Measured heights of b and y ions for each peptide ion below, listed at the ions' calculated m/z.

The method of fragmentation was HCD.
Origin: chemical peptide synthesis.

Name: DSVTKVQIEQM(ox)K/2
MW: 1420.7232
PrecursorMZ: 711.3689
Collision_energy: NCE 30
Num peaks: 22
147.113 20 y1
203.066 27 b2
294.148 40 y2
302.135 27 b3
403.182 60 b4
422.207 20 y3
510.281 27 y8++
531.277 13 b5
551.249 40 y4
560.805 60 y9++
610.339 27 y10++
630.346 67 b6
653.855 47 y11++
664.333 33 y5
758.404 33 b7
792.392 60 y6
871.488 27 b8
891.460 100 y7
1000.531 20 b9
1019.555 40 y8
1120.603 47 y9
1128.589 13 b10

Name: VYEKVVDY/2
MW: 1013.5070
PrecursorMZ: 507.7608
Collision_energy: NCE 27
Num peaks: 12
182.081 100 y1
263.139 24 b2
297.108 27 y2
417.224 10 b7++
458.227 6 y7++
520.277 7 b4
619.345 15 b5
623.340 8 y5
718.413 23 b6
752.383 82 y6
833.440 43 b7
915.446 47 y7

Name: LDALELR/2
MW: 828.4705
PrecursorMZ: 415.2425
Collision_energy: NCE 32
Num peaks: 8
175.119 22 y1
229.118 42 b2
288.203 40 y2
300.155 12 b3
417.246 25 y3
530.330 25 y4
601.367 100 y5
716.394 88 y6

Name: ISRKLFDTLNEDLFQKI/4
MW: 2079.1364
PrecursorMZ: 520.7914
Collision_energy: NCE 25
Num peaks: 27
132.102 8 y1
201.123 4 b2
260.197 18 y2
268.166 14 y4++
324.708 8 y5++
388.255 15 y3
396.896 1 b10+++
430.753 1 b7++
439.910 3 b11+++
478.253 2 b12+++
481.277 11 b8++
503.764 1 y8++
535.324 52 y4
537.819 19 b9++
594.840 33 b10++
648.408 17 y5
650.355 2 b16+++
659.362 24 b11++
716.875 100 b12++
763.435 8 y6
773.417 16 b13++
846.951 1 b14++
860.499 2 b7
892.477 2 y7
910.981 4 b15++
961.547 1 b8
1074.631 1 b9

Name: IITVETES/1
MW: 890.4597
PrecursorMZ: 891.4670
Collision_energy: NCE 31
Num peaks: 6
227.175 64 b2
328.223 100 b3
336.140 23 y3
427.292 16 b4
465.183 8 y4
556.334 14 b5